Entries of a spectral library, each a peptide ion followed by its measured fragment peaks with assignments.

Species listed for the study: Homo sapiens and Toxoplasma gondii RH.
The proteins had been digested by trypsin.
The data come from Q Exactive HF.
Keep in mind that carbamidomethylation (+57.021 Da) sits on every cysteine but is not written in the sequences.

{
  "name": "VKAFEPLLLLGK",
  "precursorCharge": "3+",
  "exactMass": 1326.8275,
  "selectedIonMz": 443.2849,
  "mzs": [102.056,103.055,110.072,115.550,117.091,119.050,119.273,120.081,123.081,129.103,136.076,147.113,149.045,155.082,157.134,158.093,159.092,167.056,170.060,173.129,175.119,175.134,183.151,187.107,191.118,199.181,201.123,204.135,207.380,210.123,211.312,215.134,217.133,221.085,227.174,228.173,232.140,239.095,245.129,277.157,288.203,294.182,300.148,305.900,317.219,324.344,333.189,347.128,359.028,379.069,382.187,391.236,404.226,430.302,495.208,543.385,573.313,575.318,582.351,656.474,785.450],
  "intensities": [3,3,5,2,12,3,2,43,3,25,29,19,6,7,5,6,23,6,6,6,24,12,9,8,9,13,10,36,6,5,16,27,11,6,11,5,9,18,17,9,10,19,14,12,53,11,35,27,100,20,15,30,30,54,36,45,32,42,33,36,60],
  "ann": ["imm E","","","","","","","imm F","","y1-H2O","","y1","","","","","","","","","","","","y2-NH3","","","","y2","","","","","","","","b2","","","","","","","","","y3","","","","","","","","","y4","","y5","","b5","","y6","b7"]
}
Confidence: secure

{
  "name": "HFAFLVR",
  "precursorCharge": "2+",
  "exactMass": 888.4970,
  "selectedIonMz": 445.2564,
  "mzs": [110.072,120.081,129.103,130.087,136.076,143.118,147.113,155.118,157.134,158.093,159.092,171.113,173.129,175.119,185.165,187.145,191.118,197.129,201.124,203.122,207.114,212.119,215.140,226.120,229.117,231.117,233.166,242.152,247.145,257.139,260.197,267.111,272.175,274.188,278.155,285.135,288.203,302.137,304.161,322.188,332.198,338.159,341.019,342.203,345.225,356.173,359.029,366.182,370.244,387.273,393.225,405.232,407.231,429.243,433.200,435.272,449.205,458.312,463.215,467.308,479.268,488.317,504.323,508.254,517.315,532.326,534.341,542.295,550.351,561.314,564.318,572.354,578.345,599.795,600.304,605.380,614.324,617.359,619.348,643.390,655.322,661.367,678.358,708.393,718.401,726.361,729.430,732.388,752.446,774.424,790.463,792.409],
  "intensities": [12,9,4,2,5,1,3,2,2,3,1,1,1,15,2,7,1,2,3,4,2,3,2,1,2,1,2,2,1,10,2,2,2,1,2,8,4,2,3,2,4,4,2,1,3,1,15,7,4,2,3,2,2,2,1,3,2,5,1,1,1,2,1,2,5,23,6,3,1,4,2,7,2,4,6,57,2,3,6,35,12,21,42,6,5,7,5,9,100,7,29,9],
  "ann": ["imm H","imm F","","","","","","","","y1-NH3","","","","y1","","","","","","","","","","","","","","","","a2","","","","y2","","b2","","","","","AFL internal","b3-H2O","","","","b3","","FAF internal","y3-NH3","y3","","","","","","","","","","","FAFL internal","","","","y4-NH3","","y4","","","","","","","","","y5","","","","","","","","","","","","","y6","","",""]
}
Confidence: secure